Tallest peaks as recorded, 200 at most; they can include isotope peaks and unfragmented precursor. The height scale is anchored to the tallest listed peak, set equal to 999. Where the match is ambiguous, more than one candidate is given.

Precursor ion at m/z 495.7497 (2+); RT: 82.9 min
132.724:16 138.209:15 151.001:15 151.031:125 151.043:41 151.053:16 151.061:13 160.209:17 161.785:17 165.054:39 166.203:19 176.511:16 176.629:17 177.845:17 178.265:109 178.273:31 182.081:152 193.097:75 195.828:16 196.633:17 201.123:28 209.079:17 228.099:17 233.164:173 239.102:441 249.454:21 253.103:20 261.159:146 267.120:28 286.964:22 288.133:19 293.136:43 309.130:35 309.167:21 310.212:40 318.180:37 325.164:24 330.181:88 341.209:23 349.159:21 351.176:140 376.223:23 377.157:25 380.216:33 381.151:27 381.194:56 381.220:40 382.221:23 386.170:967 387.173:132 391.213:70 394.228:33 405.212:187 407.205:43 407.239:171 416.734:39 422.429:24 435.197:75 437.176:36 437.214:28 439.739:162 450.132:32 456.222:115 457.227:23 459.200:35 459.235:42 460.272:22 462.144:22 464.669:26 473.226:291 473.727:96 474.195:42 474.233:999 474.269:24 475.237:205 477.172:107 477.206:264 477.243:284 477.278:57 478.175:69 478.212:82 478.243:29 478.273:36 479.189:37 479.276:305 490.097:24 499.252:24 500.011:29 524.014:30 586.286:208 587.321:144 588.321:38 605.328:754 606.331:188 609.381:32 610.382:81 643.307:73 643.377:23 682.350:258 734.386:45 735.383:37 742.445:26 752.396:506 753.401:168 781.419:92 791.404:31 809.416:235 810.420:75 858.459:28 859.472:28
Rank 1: VTFGSIFGY 0.98
Modifications: none
Monoisotopic mass: 989.4858 Da
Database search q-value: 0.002
Source protein: Transmembrane protein 14A (TMEM14A, Q9Y6G1)
Protein positions: 12-20
Precursor neutral mass: 989.485 Da
Order taken from the database: V1-T2
Assigned peaks: y1 at 182.08; b2 at 201.12; int IF-CO at 233.16; y2 at 239.10; int IF at 261.16; int IFG at 318.18; b3-H2O at 330.18; y3 at 386.17; y3 13C at 387.17; b4 at 405.21; b5-H2O at 474.23; b5-H2O 13C at 475.24; y4 at 499.25; y5 at 586.29; b6-H2O at 587.32; b6-H2O 13C at 588.32; b6 at 605.33; b6 13C at 606.33; y6 at 643.31; b7-H2O at 734.39; b7-H2O 13C at 735.38; b7 at 752.40; b7 13C at 753.40; a8 at 781.42; b8-H2O at 791.40; b8 at 809.42; b8 13C at 810.42

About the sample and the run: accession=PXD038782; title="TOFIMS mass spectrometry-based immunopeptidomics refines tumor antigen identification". The analysed material came from Homo sapiens. HLA class I and II immunoaffinity purification (W6/32, Tü39, L243); peptides analysed in technical replicates on nanoElute-timsTOF Pro in PASEF mode with CID, or on Ultimate 3000-Orbitrap Fusion Lumos with CID/HCD, 90 min gradient. Recorded for this sample: extract: HLA ligand immunoaffinity purification; method: Orbitrap Fusion Lumos DDA. No enzymatic digestion preceded the measurement of these peptides. Acquired with CID fragmentation.